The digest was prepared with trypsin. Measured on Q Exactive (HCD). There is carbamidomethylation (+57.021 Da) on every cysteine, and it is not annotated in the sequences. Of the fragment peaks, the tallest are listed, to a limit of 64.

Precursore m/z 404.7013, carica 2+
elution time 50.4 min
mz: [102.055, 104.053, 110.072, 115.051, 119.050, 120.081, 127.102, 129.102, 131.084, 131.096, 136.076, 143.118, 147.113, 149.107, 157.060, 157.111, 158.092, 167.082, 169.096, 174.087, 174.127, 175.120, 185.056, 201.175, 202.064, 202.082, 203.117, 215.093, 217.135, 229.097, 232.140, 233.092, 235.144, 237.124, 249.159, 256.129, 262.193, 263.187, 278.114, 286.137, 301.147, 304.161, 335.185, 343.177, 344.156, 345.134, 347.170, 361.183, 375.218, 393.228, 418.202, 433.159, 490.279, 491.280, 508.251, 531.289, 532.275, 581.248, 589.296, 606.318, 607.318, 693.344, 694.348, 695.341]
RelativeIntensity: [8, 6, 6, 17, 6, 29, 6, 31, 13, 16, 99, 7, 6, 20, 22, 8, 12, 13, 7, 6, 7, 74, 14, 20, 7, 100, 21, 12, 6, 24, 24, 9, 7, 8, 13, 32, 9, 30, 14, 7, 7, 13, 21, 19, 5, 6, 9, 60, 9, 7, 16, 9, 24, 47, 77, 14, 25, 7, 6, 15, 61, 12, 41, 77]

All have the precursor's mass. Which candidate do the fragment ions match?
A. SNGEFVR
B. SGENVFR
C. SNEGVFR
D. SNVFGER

Answer: D
Matched b and y ions stand at 5 for A, 2 for B, 5 for C and 7 for D.

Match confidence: 0.98
Interpreted peaks: b2 at 202.082; y4 at 508.251; y1 at 175.120; y5 at 607.318; y3 at 361.183; imm. F at 120.081; b2-17 at 185.056; y2 at 304.161; y1-17 at 158.092; imm. E at 102.055; b3 at 301.147; a2 at 174.087; y3-17 at 344.156